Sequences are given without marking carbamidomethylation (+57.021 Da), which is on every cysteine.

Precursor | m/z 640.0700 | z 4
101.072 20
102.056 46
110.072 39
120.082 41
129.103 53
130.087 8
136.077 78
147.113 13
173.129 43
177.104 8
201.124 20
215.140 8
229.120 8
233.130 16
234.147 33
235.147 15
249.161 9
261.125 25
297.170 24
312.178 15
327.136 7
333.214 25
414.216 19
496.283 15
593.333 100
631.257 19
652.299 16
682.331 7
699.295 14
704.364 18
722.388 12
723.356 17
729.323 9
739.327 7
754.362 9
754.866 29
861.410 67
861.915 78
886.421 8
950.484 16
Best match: LYHAHTYQHLQDVDIEPYVSK at M+1
P(correct): 85%
Other possibilities: something else (15%)
Calculated monoisotopic mass: 2555.2445 Da
Matched intensity: 78%
Backbone bonds with an ion: 11 of 20
Protein: C-Jun-amino-terminal kinase-interacting protein 4 (SPAG9, O60271)
Protein positions: 1114-1134
Organism: Homo sapiens
Neutral mass: 2556.251 Da (M+1 peak)
Residues whose order the peaks leave open: L1-H3, A4-T6, Q8-D12, I15-E16
Peak identities:
101.072 → Q immonium
102.056 → E immonium
110.072 → H immonium
129.103 → y1-H2O
130.087 → y1-NH3
136.077 → Y immonium
147.113 → y1
201.124 → int. DI-CO
229.120 → int. DI
233.130 → int. PY-CO
234.147 → y2
249.161 → a2
261.125 → int. PY
297.170 → y5 2+
333.214 → y3
414.216 → b3
496.283 → y4
593.333 → y5
704.364 → y6-H2O
723.356 → b6
754.362 → b12 2+
754.866 → b12 2+ 13C
861.410 → b14 2+
861.915 → b14 2+ 13C
886.421 → b7
950.484 → y8

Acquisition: Derived from Homo sapiens. Peptides were produced with trypsin as the protease. The peptide ions were fragmented by HCD.